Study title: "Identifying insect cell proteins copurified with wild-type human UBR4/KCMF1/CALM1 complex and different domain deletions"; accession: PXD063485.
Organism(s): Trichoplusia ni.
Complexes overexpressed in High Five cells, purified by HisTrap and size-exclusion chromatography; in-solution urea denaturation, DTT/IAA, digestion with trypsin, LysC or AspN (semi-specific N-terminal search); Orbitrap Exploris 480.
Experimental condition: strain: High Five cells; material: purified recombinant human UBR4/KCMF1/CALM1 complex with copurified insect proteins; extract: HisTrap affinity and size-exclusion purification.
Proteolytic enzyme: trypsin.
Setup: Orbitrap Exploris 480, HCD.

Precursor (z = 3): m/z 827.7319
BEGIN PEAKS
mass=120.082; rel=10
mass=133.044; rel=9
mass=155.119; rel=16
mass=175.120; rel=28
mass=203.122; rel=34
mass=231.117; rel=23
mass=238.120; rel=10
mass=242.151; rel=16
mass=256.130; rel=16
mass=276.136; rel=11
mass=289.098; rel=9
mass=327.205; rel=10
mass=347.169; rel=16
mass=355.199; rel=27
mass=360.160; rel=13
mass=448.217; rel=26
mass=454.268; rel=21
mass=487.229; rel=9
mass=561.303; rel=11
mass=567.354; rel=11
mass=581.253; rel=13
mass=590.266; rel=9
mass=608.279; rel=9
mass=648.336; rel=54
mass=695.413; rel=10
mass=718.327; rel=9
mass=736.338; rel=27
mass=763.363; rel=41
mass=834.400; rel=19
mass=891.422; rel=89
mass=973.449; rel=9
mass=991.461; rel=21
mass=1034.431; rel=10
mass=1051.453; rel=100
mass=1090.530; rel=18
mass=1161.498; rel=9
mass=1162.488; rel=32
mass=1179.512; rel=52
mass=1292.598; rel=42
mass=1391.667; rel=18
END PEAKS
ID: VMETFQPSAVVLQC(cam)GADSLTGDR
Reliability: 0.99
Molecular formula: C104H169N29O37S2
Calculated monoisotopic mass: 2480.1676 Da
Precursor neutral mass: 2480.174 Da
Residues the ladder does not order: V1-M2, T4-F5, P7-A9, G21-D22
Fragment assignments:
175.120 y1
347.169 y3
448.217 y4
561.303 y5
648.336 y6
763.363 y7
834.400 y8
891.422 y9
1051.453 y10
1179.512 y11
590.266 y11^2
1292.598 y12
1391.667 y13
231.117 b2
360.160 b3
608.279 b5
736.338 b6
991.461 b9
1090.530 b10
1034.431 y10-17
1161.498 y11-18
1162.488 y11-17
581.253 y11-18^2
718.327 b6-18
973.449 b9-18
203.122 a2
238.120 internal PSA-18
242.151 internal LQ
256.130 internal PSA
276.136 internal FQ
289.098 internal QC(cam)
355.199 internal PSAV
454.268 internal PSAVV
567.354 internal PSAVVL
120.082 imm. F
133.044 imm. C(cam)